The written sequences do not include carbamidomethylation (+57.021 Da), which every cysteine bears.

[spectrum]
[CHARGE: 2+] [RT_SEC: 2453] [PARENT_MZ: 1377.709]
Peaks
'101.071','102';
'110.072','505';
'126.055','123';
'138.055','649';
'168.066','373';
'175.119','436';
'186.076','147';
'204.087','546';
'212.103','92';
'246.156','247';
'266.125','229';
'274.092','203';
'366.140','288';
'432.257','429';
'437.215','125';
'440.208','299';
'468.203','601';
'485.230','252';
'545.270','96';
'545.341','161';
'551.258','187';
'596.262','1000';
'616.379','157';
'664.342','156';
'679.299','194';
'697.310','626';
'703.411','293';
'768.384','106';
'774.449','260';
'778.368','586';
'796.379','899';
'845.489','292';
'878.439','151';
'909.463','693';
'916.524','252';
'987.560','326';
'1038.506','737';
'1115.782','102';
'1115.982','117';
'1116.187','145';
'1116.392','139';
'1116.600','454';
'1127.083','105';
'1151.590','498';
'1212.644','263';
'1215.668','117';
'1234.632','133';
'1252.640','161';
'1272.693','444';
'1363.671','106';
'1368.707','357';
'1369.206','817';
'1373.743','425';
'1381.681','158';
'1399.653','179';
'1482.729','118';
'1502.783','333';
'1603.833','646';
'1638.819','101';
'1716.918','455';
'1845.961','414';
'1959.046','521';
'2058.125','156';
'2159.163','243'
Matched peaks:
y1: 175.119
y2: 246.156
y4: 432.257
y5: 545.341
y6: 616.379
y7: 703.411
y8: 774.449
y9: 845.489
y10: 916.524
y11: 987.560
y12: 1116.600
y13: 1215.668
y14: 1272.693
y15: 1373.743
y16: 1502.783
y17: 1603.833
y18: 1716.918
y19: 1845.961
y20: 1959.046
y21: 2058.125
y22: 2159.163
y24^2+: 1212.644
b4: 468.203
b5: 596.262
b6: 697.310
b7: 796.379
b8: 909.463
b9: 1038.506
b10: 1151.590
b11: 1252.640
b12: 1381.681
b13: 1482.729
b15: 1638.819
b6-H2O: 679.299
b7-H2O: 778.368
b11-H2O: 1234.632
b12-H2O: 1363.671
a4: 440.208
a7: 768.384
prec-H2O^2+: 1368.707
prec-NH3^2+: 1369.206
internal QH: 266.125
Imm-Q: 101.071
Imm-H: 110.072
Best candidate: AMQHQTVLELTETGVEAAAASAISVAR (confidence 99%)
Modified residues: none | Monoisotopic mass: 2753.4018 Da | Intensity explained: 80% | Source protein: Plasma protease C1 inhibitor (SERPING1, P05155)

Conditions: In terms of species, the sample is from Homo sapiens. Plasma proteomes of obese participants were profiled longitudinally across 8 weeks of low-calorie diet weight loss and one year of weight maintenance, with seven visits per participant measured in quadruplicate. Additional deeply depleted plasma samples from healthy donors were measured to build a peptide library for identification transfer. Plasma diluted, SDC reduction/alkylation, trypsin/LysC digestion, StageTip cleanup on automated platform; EASY-nLC 1000, 40 cm C18 column, 45 min gradient, Q Exactive HF, positive mode, top15 DDA. The sample: material: blood plasma. The fragments were produced by HCD.